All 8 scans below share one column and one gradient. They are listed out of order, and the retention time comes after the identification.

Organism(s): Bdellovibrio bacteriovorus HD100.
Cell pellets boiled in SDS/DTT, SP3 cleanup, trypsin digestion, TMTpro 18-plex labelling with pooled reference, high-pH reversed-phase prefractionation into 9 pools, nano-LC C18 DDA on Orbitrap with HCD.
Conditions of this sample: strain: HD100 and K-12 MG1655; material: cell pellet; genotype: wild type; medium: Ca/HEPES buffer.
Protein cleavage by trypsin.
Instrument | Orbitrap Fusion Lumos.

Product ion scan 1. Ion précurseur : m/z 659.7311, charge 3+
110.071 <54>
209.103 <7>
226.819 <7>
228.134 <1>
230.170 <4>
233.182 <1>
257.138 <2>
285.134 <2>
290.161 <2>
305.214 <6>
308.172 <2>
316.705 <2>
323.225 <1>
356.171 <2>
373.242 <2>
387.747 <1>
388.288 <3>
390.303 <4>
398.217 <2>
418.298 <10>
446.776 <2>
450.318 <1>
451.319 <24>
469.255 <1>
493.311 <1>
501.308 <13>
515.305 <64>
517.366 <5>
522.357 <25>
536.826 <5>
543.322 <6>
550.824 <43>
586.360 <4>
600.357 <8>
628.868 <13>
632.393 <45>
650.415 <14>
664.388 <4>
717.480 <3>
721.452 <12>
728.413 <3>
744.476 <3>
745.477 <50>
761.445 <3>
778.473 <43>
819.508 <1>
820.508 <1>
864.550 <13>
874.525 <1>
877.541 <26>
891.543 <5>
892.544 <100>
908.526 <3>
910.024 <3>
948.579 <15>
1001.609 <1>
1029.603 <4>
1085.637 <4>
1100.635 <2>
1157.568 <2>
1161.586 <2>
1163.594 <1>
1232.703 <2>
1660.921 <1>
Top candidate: [+304.2071]-IVDLFHAVGAQAK[+304.2071]
Estimated confidence: high, 99%
Peak identities:
immonium H: 110.071
int(HA): 209.103
int(AVG): 228.134
int(FH-CO): 257.138
int(FH): 285.134
whole tag: 305.214
int(HAV): 308.172
int(FHA): 356.171
a1: 390.303
int(LFH): 398.217
b1: 418.298
y1: 451.319
int(LFHA): 469.255
b6²⁺: 515.305
b2: 517.366
y2: 522.357
y8²⁺: 543.322
b7²⁺: 550.824
b8²⁺: 600.357
b9²⁺: 628.868
b3: 632.393
y3: 650.415
b10²⁺: 664.388
a4: 717.480
y4: 721.452
b11²⁺: 728.413
b4: 745.477
y5-NH3: 761.445
y5: 778.473
a5: 864.550
y6: 877.541
b5: 892.544
y7: 948.579
a6: 1001.609
b6: 1029.603
y8: 1085.637
b7: 1100.635
y9: 1232.703
Recorded at 83.9 min

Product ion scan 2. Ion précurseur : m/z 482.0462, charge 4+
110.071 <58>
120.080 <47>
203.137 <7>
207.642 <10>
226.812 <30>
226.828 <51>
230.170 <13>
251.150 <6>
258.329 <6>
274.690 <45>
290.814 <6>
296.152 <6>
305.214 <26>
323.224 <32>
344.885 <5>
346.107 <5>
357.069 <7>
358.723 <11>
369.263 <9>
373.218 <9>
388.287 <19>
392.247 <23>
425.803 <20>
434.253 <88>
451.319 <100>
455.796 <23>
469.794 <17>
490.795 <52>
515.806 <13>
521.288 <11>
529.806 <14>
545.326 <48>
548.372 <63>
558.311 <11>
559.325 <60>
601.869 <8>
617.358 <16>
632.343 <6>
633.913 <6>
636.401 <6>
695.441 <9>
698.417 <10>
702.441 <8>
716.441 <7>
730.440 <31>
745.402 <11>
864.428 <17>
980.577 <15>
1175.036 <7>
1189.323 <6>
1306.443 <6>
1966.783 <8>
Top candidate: [+304.2071]-SPAGLHLHIFPK[+304.2071]
Estimated confidence: high, 99%
Peak identities:
immonium H: 110.071
immonium F: 120.080
int(LH): 251.150
y2²⁺: 274.690
whole tag: 305.214
b8³⁺: 373.218
b1: 392.247
b6²⁺: 434.253
y1: 451.319
b7²⁺: 490.795
y2: 548.372
b8²⁺: 559.325
b4: 617.358
y3: 695.441
a5: 702.441
b5: 730.440
b7: 980.577
Recorded at 68.0 min

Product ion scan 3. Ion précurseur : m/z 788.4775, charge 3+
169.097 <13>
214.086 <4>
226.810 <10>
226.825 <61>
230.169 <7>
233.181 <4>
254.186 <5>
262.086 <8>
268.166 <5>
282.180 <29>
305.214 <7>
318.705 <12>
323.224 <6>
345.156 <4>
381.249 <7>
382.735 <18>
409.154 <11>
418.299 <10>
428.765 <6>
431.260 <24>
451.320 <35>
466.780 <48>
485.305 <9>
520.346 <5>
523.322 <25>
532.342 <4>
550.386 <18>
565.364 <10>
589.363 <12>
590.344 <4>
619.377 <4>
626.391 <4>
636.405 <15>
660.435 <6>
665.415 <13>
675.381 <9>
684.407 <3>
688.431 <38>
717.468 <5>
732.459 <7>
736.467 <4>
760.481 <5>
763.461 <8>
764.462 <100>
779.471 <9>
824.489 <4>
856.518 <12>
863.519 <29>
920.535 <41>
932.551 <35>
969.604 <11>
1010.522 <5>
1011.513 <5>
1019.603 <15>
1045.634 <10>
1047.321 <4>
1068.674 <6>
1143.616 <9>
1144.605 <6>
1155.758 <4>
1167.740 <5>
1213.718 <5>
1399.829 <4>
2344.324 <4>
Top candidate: [+304.2071]-IFAQPAIVSLVGPTDVK[+304.2071]
Estimated confidence: high, 99%
Peak identities:
int(PAI): 282.180
whole tag: 305.214
int(PAIV): 381.249
b1: 418.299
y1: 451.320
y2: 550.386
b2: 565.364
b3: 636.405
y3: 665.415
a4: 736.467
b4: 764.462
y5: 863.519
y6: 920.535
b6: 932.551
y7: 1019.603
b7: 1045.634
b9-H2O: 1213.718
Recorded at 89.1 min

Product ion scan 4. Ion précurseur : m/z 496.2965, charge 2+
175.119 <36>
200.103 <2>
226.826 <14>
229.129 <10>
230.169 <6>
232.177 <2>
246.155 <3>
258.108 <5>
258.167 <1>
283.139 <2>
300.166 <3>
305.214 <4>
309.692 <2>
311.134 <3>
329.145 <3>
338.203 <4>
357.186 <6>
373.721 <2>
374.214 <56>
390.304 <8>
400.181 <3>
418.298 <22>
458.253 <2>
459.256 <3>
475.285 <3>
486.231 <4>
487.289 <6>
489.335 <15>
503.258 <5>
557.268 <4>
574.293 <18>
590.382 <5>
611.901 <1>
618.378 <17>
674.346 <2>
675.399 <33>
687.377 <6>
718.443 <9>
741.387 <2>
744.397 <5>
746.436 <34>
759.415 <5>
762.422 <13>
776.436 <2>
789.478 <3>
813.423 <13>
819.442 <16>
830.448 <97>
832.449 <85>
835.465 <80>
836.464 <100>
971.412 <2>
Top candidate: [+304.2071]-LAEGAAR
Estimated confidence: high, 99%
Peak identities:
y1: 175.119
int(GAA): 200.103
y2-NH3: 229.129
y2: 246.155
int(AEG): 258.108
y3-NH3: 300.166
whole tag: 305.214
int(AEGA): 329.145
y4-NH3: 357.186
y4: 374.214
a1: 390.304
b1: 418.298
y5-NH3: 486.231
precursor-H2O²⁺: 487.289
b2: 489.335
y5: 503.258
y6-NH3: 557.268
y6: 574.293
a3: 590.382
b3: 618.378
b4: 675.399
a5: 718.443
b5: 746.436
Recorded at 35.5 min

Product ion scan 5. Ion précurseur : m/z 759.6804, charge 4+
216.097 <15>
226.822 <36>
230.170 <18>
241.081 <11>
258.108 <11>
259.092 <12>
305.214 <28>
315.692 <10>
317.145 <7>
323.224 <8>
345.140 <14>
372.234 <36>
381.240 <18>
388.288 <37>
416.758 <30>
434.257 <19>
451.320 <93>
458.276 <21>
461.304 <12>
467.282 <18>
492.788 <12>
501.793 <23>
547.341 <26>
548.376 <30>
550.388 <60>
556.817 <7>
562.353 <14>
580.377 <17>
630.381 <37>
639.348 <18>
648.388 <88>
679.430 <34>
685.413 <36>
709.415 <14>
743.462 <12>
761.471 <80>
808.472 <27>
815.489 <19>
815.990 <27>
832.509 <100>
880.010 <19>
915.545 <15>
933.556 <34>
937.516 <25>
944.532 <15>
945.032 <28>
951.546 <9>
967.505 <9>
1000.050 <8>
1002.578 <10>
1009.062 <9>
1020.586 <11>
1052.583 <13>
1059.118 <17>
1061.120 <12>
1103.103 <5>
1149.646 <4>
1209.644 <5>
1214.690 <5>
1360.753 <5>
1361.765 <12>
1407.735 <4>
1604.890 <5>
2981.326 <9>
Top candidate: [+304.2071]-ELTLATSQEELFK[+304.2071]EEEVK[+304.2071]
Estimated confidence: high, 99%
Peak identities:
int(SQ): 216.097
int(EE-H2O): 241.081
int(QE): 258.108
int(EE): 259.092
whole tag: 305.214
int(TSQ): 317.145
int(SQE): 345.140
b1: 434.257
y1: 451.320
b2: 547.341
y2: 550.388
int(K[+304.2071]E): 562.353
int(FK[+304.2071]): 580.377
b3-H2O: 630.381
b3: 648.388
y3: 679.430
y6²⁺: 685.413
int(FK[+304.2071]E): 709.415
b4-H2O: 743.462
b4: 761.471
y4: 808.472
y8²⁺: 815.489
y8²⁺ isotope: 815.990
b5: 832.509
y9²⁺: 880.010
b6-H2O: 915.545
b6: 933.556
y5: 937.516
y10²⁺: 944.532
y10²⁺ isotope: 945.032
y11-NH3²⁺: 1000.050
b7-H2O: 1002.578
b7: 1020.586
Recorded at 78.8 min

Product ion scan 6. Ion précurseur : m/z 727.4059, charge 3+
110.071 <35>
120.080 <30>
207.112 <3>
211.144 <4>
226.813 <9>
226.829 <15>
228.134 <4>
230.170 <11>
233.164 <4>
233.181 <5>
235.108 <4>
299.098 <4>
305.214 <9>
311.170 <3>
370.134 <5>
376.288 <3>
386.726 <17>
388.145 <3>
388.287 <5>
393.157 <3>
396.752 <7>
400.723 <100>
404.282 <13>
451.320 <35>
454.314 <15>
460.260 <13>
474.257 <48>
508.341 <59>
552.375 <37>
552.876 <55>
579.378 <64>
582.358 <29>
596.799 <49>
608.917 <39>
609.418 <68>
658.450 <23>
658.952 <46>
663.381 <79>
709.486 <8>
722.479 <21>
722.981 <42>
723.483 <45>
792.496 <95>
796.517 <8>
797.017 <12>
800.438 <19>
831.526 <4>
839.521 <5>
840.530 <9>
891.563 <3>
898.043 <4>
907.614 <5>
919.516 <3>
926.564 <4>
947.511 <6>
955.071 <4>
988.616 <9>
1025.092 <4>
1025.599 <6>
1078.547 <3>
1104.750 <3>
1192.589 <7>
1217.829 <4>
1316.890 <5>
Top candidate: [+304.2071]-VAGMHFMNPVPLMK[+304.2071]
Estimated confidence: high, 99%
Peak identities:
immonium H: 110.071
immonium F: 120.080
int(PL): 211.144
whole tag: 305.214
int(NPV): 311.170
a1: 376.288
int(FMN): 393.157
y4²⁺: 396.752
b5²⁺: 400.723
b1: 404.282
y1: 451.320
b6²⁺: 474.257
y2: 582.358
b8²⁺: 596.799
b4: 663.381
y4: 792.496
b5: 800.438
y5: 891.563
a6: 919.516
b6: 947.511
y6: 988.616
b7: 1078.547
b8: 1192.589
Recorded at 83.1 min

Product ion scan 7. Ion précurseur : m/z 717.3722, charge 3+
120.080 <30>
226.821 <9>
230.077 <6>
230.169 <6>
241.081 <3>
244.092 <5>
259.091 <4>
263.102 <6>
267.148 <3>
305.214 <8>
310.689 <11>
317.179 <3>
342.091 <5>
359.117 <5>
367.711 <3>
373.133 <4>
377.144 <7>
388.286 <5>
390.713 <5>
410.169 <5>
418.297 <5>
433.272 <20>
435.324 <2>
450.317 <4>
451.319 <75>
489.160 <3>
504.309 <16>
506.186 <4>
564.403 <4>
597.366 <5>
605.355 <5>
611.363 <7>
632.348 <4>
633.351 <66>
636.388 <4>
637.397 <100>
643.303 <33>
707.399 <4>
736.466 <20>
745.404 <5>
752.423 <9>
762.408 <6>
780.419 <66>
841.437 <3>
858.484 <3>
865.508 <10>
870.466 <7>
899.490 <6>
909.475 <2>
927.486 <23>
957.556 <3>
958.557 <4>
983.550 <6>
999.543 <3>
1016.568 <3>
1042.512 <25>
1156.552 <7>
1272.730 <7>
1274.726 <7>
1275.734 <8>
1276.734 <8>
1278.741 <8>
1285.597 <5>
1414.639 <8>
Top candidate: [+304.2071]-QAEFFDNEEVWK[+304.2071]
Estimated confidence: high, 99%
Peak identities:
immonium F: 120.080
int(DN): 230.077
int(EE-H2O): 241.081
int(NE): 244.092
int(EE): 259.091
int(FD): 263.102
whole tag: 305.214
y2-NH3²⁺: 310.689
int(DNE): 359.117
int(NEE): 373.133
int(FDN): 377.144
int(FFD): 410.169
b1: 433.272
y1: 451.319
b2: 504.309
int(FDNE): 506.186
a3: 605.355
b3: 633.351
y2: 637.397
y3: 736.466
a4: 752.423
b4-H2O: 762.408
b4: 780.419
y4: 865.508
a5: 899.490
b5-H2O: 909.475
b5: 927.486
b6: 1042.512
b7: 1156.552
b8: 1285.597
b9: 1414.639
Recorded at 78.6 min

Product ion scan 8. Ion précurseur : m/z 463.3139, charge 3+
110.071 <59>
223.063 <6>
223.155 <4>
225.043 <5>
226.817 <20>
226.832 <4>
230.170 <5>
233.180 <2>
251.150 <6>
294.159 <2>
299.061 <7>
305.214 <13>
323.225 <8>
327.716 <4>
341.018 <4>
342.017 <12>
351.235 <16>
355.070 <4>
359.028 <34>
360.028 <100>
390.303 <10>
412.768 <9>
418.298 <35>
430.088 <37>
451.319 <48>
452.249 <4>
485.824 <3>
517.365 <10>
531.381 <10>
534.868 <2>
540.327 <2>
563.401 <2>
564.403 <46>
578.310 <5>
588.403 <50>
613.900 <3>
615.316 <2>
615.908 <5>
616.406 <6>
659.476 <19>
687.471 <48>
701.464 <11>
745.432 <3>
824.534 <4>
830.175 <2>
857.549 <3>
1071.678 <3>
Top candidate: [+304.2071]-LIGVHLK[+304.2071]
Estimated confidence: high, 99%
Peak identities:
immonium H: 110.071
int(HL-CO): 223.155
int(HL): 251.150
whole tag: 305.214
y3²⁺: 351.235
a1: 390.303
b5²⁺: 412.768
b1: 418.298
y1: 451.319
y6²⁺: 485.824
b2: 531.381
y2: 564.403
b3: 588.403
a4: 659.476
b4: 687.471
y3: 701.464
b5: 824.534
y5: 857.549
Recorded at 66.6 min